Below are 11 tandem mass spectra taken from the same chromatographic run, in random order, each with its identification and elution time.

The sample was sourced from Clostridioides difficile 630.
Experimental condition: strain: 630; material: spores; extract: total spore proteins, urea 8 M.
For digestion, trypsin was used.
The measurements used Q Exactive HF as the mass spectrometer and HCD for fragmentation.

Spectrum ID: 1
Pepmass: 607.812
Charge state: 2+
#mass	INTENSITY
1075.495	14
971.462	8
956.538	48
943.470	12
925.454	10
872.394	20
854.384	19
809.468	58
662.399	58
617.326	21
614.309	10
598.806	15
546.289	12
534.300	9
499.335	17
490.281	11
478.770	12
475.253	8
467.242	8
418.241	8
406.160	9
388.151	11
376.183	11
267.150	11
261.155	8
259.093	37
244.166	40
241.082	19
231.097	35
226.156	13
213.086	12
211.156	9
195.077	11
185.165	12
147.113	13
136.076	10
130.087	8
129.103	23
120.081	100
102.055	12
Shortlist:
* EEFFYRVPK	0.99
Peaks accounted for: 102.055 is a1 | 120.081 is imm(F) | 129.103 is y1-H2O | 130.087 is y1-NH3 | 136.076 is imm(Y) | 147.113 is y1 | 226.156 is y2-H2O | 231.097 is a2 | 241.082 is b2-H2O | 244.166 is y2 | 259.093 is b2 | 388.151 is b3-H2O | 406.160 is b3 | 467.242 is int. FYR | 478.770 is y7^2+ | 499.335 is y4 | 598.806 is parent-H2O^2+ | 614.309 is int. FFYR | 662.399 is y5 | 809.468 is y6 | 854.384 is b6-H2O | 872.394 is b6 | 943.470 is a7 | 956.538 is y7 | 971.462 is b7
RT (min): 49.6

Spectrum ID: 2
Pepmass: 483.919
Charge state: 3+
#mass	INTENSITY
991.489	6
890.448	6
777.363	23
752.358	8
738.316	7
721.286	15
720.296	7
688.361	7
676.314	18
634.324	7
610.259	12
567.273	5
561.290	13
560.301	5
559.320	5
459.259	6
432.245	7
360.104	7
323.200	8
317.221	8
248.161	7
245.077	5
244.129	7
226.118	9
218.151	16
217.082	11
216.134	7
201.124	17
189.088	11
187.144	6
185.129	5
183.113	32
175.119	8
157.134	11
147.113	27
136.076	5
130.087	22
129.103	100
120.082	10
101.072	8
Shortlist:
* SKDKTLTDEDVAK	0.99
Peaks accounted for: 129.103 is y1-H2O | 130.087 is y1-NH3 | 147.113 is y1 | 201.124 is y2-NH3 | 216.134 is b2 | 218.151 is y2 | 317.221 is y3 | 360.104 is int. DED | 432.245 is y4 | 459.259 is b4 | 560.301 is b5 | 561.290 is y5 | 567.273 is b10^2+ | 676.314 is y6 | 777.363 is y7 | 890.448 is y8 | 991.489 is y9
RT (min): 17.3

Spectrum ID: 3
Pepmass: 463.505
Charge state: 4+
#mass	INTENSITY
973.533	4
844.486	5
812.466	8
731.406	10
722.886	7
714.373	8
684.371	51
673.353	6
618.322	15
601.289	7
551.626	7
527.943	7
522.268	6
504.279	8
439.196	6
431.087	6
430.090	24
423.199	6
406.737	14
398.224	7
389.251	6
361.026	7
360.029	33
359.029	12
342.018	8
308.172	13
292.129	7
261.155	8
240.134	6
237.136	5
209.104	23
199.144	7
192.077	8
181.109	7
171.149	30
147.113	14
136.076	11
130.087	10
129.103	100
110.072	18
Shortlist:
* VVAHVDEKELLNDKNK	0.99
Peaks accounted for: 110.072 is imm(H) | 129.103 is y1-H2O | 130.087 is y1-NH3 | 147.113 is y1 | 171.149 is a2 | 199.144 is b2 | 261.155 is y2 | 308.172 is int. VAH | 389.251 is y3 | 423.199 is int. AHVD | 504.279 is y4 | 527.943 is y13^3+ | 551.626 is y14^3+ | 601.289 is y5-NH3 | 618.322 is y5 | 673.353 is y11^2+ | 714.373 is y6-NH3 | 722.886 is y12^2+ | 731.406 is y6 | 844.486 is y7 | 973.533 is y8
RT (min): 31.0

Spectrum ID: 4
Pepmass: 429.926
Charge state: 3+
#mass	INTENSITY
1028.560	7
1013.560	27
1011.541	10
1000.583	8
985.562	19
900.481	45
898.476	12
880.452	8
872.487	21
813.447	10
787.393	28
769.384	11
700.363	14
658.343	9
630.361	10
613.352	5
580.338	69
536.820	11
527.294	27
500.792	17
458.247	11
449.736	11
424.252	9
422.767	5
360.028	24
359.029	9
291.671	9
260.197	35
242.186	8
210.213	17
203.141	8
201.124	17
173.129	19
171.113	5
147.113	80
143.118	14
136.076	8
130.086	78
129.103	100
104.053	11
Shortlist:
* KSLDRVESLLK	0.99
Peaks accounted for: 129.103 is y1-H2O | 130.086 is y1-NH3 | 147.113 is y1 | 173.129 is int. SL-CO | 201.124 is int. SL | 242.186 is y2-H2O | 260.197 is y2 | 291.671 is b5-H2O^2+ | 422.767 is y7^2+ | 424.252 is parent-NH3^3+ | 449.736 is b8-NH3^2+ | 458.247 is b8^2+ | 536.820 is y9^2+ | 580.338 is y10^2+ | 898.476 is b8-NH3 | 1000.583 is a9 | 1011.541 is b9-NH3 | 1028.560 is b9
RT (min): 42.3

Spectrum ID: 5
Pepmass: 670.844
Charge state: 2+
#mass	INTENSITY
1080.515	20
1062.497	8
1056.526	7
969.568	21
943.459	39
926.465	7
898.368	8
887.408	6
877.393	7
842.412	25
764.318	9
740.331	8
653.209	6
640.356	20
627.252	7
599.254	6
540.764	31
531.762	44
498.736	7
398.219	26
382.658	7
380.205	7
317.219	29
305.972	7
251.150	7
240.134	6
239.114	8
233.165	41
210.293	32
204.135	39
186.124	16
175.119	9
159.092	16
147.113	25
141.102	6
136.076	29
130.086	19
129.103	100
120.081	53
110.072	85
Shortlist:
* FIHTSDWHLGK	0.99
Peaks accounted for: 110.072 is imm(H) | 120.081 is imm(F) | 129.103 is y1-H2O | 130.086 is y1-NH3 | 147.113 is y1 | 159.092 is imm(W) | 186.124 is y2-H2O | 204.135 is y2 | 233.165 is a2 | 239.114 is int. HT | 251.150 is int. IH | 317.219 is y3 | 380.205 is b3-H2O | 398.219 is b3 | 531.762 is y9-H2O^2+ | 540.764 is y9^2+ | 640.356 is y5 | 842.412 is y7 | 887.408 is b7 | 943.459 is y8 | 1062.497 is y9-H2O | 1080.515 is y9
RT (min): 43.2

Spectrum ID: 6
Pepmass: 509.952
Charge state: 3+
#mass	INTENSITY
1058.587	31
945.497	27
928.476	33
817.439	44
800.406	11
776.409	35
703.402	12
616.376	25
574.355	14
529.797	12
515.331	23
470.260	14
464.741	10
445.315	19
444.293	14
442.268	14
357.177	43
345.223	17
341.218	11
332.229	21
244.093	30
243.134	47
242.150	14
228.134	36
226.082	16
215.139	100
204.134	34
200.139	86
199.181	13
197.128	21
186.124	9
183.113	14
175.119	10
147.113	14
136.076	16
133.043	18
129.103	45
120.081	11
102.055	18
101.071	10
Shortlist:
* LENIIQNEELKGK	0.99
Peaks accounted for: 101.071 is imm(Q) | 102.055 is imm(E) | 129.103 is y1-H2O | 147.113 is y1 | 186.124 is y2-H2O | 200.139 is int. NI-CO | 204.134 is y2 | 215.139 is a2 | 226.082 is int. EN-H2O | 228.134 is int. NI | 242.150 is int. IQ | 243.134 is b2 | 244.093 is int. EN | 332.229 is y3 | 341.218 is int. NII | 357.177 is b3 | 442.268 is a4 | 445.315 is y4 | 464.741 is y8-NH3^2+ | 470.260 is b4 | 529.797 is y9^2+ | 574.355 is y5 | 703.402 is y6 | 817.439 is y7 | 928.476 is y8-NH3 | 945.497 is y8 | 1058.587 is y9
RT (min): 43.2

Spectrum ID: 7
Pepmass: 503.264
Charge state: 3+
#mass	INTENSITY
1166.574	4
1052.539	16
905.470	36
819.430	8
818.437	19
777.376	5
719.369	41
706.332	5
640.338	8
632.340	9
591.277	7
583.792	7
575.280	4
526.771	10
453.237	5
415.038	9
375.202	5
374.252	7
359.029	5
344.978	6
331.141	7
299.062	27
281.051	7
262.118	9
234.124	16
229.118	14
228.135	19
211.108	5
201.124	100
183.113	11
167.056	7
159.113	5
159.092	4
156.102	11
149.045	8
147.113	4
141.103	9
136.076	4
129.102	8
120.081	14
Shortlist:
* DIINFSVSEEARK	0.99
Peaks accounted for: 120.081 is imm(F) | 129.102 is y1-H2O | 147.113 is y1 | 201.124 is a2 | 211.108 is b2-H2O | 228.135 is int. IN | 229.118 is b2 | 234.124 is int. NF-CO | 262.118 is int. NF | 374.252 is y3 | 375.202 is int. INF | 453.237 is y8^2+ | 526.771 is y9^2+ | 575.280 is y10-NH3^2+ | 583.792 is y10^2+ | 632.340 is y5 | 640.338 is y11^2+ | 719.369 is y6 | 818.437 is y7 | 905.470 is y8 | 1052.539 is y9 | 1166.574 is y10
RT (min): 58.9

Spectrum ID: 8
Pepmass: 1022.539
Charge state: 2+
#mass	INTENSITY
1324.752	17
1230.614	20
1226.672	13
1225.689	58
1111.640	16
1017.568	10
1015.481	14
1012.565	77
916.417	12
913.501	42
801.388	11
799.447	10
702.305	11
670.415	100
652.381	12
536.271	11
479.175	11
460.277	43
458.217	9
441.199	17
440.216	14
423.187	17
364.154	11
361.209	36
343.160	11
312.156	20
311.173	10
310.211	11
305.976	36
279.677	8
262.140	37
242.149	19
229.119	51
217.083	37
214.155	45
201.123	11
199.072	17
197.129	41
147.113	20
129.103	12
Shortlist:
* QLSEFDVNVVNEPIVVDK	0.90
Peaks accounted for: 129.103 is y1-H2O | 147.113 is y1 | 199.072 is int. SE-H2O | 201.123 is int. LS | 214.155 is a2 | 217.083 is int. SE | 242.149 is b2 | 262.140 is y2 | 310.211 is int. PIV | 311.173 is b3-H2O | 312.156 is b3-NH3 | 343.160 is int. VNE | 361.209 is y3 | 364.154 is int. SEF | 440.216 is b4-H2O | 441.199 is b4-NH3 | 460.277 is y4 | 479.175 is int. SEFD | 670.415 is y6 | 702.305 is b6-H2O | 801.388 is b7-H2O | 913.501 is y8 | 916.417 is b8-NH3 | 1012.565 is y9 | 1015.481 is b9-NH3 | 1111.640 is y10 | 1225.689 is y11 | 1324.752 is y12
RT (min): 84.4

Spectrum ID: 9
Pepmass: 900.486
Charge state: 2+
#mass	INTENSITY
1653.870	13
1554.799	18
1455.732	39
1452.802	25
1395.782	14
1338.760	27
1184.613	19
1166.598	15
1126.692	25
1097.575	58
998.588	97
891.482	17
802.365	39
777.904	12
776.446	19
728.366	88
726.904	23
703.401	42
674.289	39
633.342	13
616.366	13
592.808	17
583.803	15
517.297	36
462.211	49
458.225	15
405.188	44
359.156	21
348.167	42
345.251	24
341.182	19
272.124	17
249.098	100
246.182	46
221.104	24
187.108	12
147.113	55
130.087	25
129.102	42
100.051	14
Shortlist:
* [-17.0265]-QHVGGPDKPVVSVGDVVK	0.99
Peaks accounted for: 129.102 is y1-H2O | 130.087 is y1-NH3 | 147.113 is y1 | 187.108 is int. VS | 221.104 is a2 | 246.182 is y2 | 249.098 is b2 | 272.124 is int. VGD | 341.182 is int. PDK | 345.251 is y3 | 348.167 is b3 | 359.156 is int. SVGD | 405.188 is b4 | 462.211 is b5 | 517.297 is y5 | 583.803 is b12-H2O^2+ | 592.808 is b12^2+ | 616.366 is y6 | 633.342 is b13-H2O^2+ | 674.289 is b7 | 703.401 is y7 | 726.904 is y15^2+ | 728.366 is b15^2+ | 776.446 is y16^2+ | 777.904 is b16^2+ | 891.482 is parent-H2O^2+ | 998.588 is y10 | 1097.575 is b11 | 1126.692 is y11 | 1166.598 is b12-H2O | 1184.613 is b12 | 1338.760 is y13 | 1395.782 is y14 | 1452.802 is y15 | 1455.732 is b15 | 1554.799 is b16 | 1653.870 is b17
RT (min): 53.8

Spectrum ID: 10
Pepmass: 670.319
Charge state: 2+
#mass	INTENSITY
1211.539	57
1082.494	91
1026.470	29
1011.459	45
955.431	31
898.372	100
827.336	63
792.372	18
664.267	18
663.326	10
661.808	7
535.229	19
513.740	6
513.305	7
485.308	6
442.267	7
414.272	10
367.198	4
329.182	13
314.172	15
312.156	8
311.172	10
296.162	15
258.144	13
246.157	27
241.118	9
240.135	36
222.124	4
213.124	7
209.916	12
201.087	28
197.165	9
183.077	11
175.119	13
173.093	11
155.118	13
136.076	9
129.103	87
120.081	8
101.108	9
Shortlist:
* KEALAYEC[+57.0215]EAR	0.99
Peaks accounted for: 101.108 is a1 | 136.076 is imm(Y) | 173.093 is int. EA-CO | 175.119 is y1 | 183.077 is int. EA-H2O | 201.087 is int. EA | 240.135 is b2-H2O | 241.118 is b2-NH3 | 246.157 is y2 | 258.144 is b2 | 296.162 is int. EAL-H2O | 311.172 is b3-H2O | 312.156 is b3-NH3 | 314.172 is int. EAL | 329.182 is b3 | 414.272 is a4 | 442.267 is b4 | 485.308 is a5 | 513.305 is b5 | 535.229 is y4 | 661.808 is parent-NH3^2+ | 664.267 is y5 | 827.336 is y6 | 898.372 is y7 | 1011.459 is y8 | 1082.494 is y9 | 1211.539 is y10
RT (min): 23.8

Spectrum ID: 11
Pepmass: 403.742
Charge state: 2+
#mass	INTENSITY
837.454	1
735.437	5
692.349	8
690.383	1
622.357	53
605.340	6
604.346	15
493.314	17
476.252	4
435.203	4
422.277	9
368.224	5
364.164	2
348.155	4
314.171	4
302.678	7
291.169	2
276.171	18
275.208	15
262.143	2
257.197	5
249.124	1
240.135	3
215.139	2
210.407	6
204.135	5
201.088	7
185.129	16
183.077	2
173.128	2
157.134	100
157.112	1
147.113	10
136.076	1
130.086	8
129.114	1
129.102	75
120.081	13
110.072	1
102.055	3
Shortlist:
* AIEAFKK	0.99
Peaks accounted for: 102.055 is imm(E) | 120.081 is imm(F) | 129.102 is y1-H2O | 130.086 is y1-NH3 | 147.113 is y1 | 157.134 is a2 | 183.077 is int. EA-H2O | 185.129 is b2 | 201.088 is int. EA | 257.197 is y2-H2O | 275.208 is y2 | 276.171 is int. FK | 302.678 is y5-H2O^2+ | 314.171 is b3 | 348.155 is int. EAF | 368.224 is y6^2+ | 422.277 is y3 | 476.252 is int. EAFK | 493.314 is y4 | 604.346 is y5-H2O | 622.357 is y5 | 735.437 is y6
RT (min): 20.3